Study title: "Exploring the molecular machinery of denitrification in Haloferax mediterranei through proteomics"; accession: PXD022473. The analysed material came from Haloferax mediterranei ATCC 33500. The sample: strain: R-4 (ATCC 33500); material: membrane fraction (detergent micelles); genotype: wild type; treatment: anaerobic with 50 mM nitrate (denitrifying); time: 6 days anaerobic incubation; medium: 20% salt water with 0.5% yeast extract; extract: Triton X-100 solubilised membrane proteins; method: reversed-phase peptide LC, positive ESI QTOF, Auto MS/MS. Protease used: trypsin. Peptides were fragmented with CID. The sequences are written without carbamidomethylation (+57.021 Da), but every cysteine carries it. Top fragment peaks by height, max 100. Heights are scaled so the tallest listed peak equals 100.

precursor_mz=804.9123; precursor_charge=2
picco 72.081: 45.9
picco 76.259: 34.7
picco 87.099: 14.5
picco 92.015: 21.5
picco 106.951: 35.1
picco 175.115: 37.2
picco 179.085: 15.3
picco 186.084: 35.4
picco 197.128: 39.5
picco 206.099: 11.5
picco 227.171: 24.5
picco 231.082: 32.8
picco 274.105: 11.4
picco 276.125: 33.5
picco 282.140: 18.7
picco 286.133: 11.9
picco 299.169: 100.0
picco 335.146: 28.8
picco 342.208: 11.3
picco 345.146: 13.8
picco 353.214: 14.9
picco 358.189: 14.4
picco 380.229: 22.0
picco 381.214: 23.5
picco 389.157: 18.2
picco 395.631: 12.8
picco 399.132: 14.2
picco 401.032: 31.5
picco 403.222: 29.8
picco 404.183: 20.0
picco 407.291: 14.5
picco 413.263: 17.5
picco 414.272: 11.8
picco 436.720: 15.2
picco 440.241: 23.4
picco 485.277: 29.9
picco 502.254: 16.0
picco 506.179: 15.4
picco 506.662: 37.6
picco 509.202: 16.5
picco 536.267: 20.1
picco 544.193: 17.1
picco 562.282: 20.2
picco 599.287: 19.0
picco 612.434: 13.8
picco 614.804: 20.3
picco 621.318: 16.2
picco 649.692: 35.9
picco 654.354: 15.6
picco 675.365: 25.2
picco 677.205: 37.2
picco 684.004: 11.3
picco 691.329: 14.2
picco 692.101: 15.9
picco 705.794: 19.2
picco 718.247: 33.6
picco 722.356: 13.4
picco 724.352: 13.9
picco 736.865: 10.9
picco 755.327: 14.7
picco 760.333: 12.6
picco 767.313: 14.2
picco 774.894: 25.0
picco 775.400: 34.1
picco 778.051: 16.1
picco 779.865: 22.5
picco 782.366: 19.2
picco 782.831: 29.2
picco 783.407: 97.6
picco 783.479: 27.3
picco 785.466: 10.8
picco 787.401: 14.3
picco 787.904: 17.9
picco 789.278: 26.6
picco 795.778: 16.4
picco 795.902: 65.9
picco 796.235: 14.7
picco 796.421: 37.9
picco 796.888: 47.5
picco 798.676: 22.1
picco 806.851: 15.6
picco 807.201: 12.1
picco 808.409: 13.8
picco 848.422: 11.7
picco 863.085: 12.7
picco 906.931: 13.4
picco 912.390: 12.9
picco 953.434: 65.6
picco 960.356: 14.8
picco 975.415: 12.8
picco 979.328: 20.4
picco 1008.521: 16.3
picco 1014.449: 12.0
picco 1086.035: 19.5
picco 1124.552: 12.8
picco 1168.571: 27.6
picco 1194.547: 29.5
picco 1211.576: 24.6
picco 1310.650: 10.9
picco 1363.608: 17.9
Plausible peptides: {"QGLVSK[+43.0058]YDINLCR": "90%"}
Mods: carbamylation on K6; Theoretical neutral mass: 1607.8090 Da; Bonds covered: 8 of 12; Taxon: Haloferax mediterranei; Neutral mass: 1607.810 Da; Order taken from the database: Q1-G2, Y7-D8, N10-L11, C12-R13
Fragment matches: 72.081 imm V; 186.084 b2; 282.140 b3-17; 299.169 b3; 335.146 y2; 380.229 b4-18; 381.214 b4-17; 485.277 b5; 562.282 y4; 675.365 y5; 795.902 precursor-18^2; 953.434 y7; 1124.552 y8; 1194.547 y9-17; 1211.576 y9; 1310.650 y10